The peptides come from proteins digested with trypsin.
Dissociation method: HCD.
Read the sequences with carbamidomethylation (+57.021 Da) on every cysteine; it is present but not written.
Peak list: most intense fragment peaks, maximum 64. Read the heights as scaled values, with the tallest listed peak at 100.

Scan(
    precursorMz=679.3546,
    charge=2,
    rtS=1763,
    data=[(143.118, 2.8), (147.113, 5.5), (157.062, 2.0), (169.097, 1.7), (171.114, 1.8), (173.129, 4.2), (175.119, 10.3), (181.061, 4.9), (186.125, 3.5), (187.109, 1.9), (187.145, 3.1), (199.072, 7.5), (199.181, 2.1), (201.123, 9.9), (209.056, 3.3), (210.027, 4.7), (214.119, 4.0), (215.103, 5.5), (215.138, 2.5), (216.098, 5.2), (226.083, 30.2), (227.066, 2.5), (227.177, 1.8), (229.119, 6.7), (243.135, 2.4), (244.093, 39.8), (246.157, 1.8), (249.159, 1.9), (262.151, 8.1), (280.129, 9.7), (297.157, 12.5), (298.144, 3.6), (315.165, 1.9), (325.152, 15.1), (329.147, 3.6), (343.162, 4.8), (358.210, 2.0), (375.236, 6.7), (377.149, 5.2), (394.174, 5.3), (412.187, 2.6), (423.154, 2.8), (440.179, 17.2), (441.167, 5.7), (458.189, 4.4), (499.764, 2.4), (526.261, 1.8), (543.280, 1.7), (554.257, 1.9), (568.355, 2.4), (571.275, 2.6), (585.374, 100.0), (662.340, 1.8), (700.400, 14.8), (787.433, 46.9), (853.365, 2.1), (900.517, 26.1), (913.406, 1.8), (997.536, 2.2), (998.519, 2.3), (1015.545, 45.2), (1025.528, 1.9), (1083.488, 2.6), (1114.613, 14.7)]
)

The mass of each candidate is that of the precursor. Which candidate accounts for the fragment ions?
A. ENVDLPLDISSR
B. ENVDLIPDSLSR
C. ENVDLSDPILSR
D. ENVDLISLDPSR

Answer C: ENVDLSDPILSR.

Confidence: 99%
Assignments: [(173.129, "LS-28 internal"), (175.119, "y_1"), (186.125, "NV-28 internal"), (187.109, "VD-28 internal"), (199.181, "IL-28 internal"), (201.123, "LS internal"), (214.119, "NV internal"), (215.103, "VD internal"), (216.098, "a_2"), (226.083, "b_2-18"), (227.066, "b_2-17"), (227.177, "IL internal"), (229.119, "DL internal"), (244.093, "b_2"), (262.151, "y_2"), (315.165, "a_3"), (325.152, "b_3-18"), (329.147, "NVD internal"), (343.162, "b_3"), (358.210, "y_3-17"), (375.236, "y_3"), (440.179, "b_4-18"), (441.167, "b_4-17"), (458.189, "b_4"), (499.764, "y_9-17^2+"), (543.280, "a_5"), (571.275, "b_5"), (585.374, "y_5"), (700.400, "y_6"), (787.433, "y_7"), (853.365, "b_8-17"), (900.517, "y_8"), (997.536, "y_9-18"), (998.519, "y_9-17"), (1015.545, "y_9"), (1114.613, "y_10")]